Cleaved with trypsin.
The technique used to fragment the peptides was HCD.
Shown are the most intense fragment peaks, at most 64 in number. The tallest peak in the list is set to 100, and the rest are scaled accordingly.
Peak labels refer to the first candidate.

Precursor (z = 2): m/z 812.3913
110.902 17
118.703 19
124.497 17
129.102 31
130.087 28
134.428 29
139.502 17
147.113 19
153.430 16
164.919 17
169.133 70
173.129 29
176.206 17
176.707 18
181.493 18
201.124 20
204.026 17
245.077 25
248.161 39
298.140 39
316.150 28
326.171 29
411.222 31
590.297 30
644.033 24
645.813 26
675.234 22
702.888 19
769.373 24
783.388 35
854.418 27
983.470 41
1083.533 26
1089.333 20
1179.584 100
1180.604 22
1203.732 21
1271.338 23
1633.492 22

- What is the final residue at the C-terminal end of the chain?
  Residue: lysine (K).

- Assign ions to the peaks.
  y1 = 147.113, y2 = 248.161, y3 = 411.222, y6 = 783.388, y7 = 854.418, y8 = 983.470, y10 = 1179.584, y10++ = 590.297, b2 = 201.124, b3 = 316.150, y1-H2O = 129.102, y1-NH3 = 130.087, y11-H2O++ = 645.813, b3-H2O = 298.140, a2 = 173.129, DE internal = 245.077, EPV internal = 326.171

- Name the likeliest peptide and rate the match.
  {"LSDEPVEAKEDYTK": "99%"}

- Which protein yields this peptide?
  Ribonuclease H2 subunit B (Rnaseh2b, Q80ZV0), residues 248 to 261.